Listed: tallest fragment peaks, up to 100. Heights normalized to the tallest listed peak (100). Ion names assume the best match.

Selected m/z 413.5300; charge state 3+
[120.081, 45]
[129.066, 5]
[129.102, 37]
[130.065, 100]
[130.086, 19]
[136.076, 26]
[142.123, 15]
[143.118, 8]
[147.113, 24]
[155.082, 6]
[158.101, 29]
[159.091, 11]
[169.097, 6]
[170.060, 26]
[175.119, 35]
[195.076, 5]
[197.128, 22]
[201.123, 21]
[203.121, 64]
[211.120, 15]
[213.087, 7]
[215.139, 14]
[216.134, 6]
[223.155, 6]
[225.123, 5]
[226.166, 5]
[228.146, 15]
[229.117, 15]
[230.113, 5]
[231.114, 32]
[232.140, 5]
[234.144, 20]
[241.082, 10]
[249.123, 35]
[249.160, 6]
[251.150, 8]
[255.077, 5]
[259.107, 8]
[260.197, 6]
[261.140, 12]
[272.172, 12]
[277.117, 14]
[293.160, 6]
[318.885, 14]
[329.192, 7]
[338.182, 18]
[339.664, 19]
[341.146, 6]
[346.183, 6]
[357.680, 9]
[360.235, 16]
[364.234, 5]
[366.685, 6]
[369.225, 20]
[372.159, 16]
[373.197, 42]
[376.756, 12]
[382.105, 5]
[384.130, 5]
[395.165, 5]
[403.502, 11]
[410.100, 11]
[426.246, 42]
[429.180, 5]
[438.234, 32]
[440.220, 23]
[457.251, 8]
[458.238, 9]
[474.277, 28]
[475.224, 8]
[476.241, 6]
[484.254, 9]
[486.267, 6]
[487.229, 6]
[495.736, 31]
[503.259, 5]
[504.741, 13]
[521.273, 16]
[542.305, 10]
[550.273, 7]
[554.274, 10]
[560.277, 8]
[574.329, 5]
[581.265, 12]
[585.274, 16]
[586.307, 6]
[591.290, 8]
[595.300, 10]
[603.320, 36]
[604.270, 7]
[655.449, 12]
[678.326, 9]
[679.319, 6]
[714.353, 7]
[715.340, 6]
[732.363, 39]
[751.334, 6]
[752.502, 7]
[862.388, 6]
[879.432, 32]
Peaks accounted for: 120.081 -> Imm-F | 129.102 -> y1-H2O | 130.086 -> y1-NH3 | 147.113 -> y1 | 203.121 -> a2 | 231.114 -> b2 | 293.160 -> y5-H2O^2 | 357.680 -> y6-H2O^2 | 360.235 -> y3 | 366.685 -> y6^2 | 440.220 -> y7^2 | 457.251 -> y4-NH3 | 474.277 -> y4 | 495.736 -> y8-H2O^2 | 504.741 -> y8^2 | 554.274 -> y9^2 | 603.320 -> y5 | 714.353 -> y6-H2O | 715.340 -> y6-NH3 | 732.363 -> y6 | 879.432 -> y7
ID: MVQ[Deamidated]FEENGRK (99%)
Mods: deamidation on Q3 | Formula: C52H83N15O18S | Calculated monoisotopic mass: 1237.5761 Da | Error: -6.4 ppm | Cleavages seen: 8 of 9 | Protein's organism: Homo sapiens

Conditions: Material from Homo sapiens was analysed. Proteins were proteolysed with trypsin. For these spectra the fragmentation method was HCD.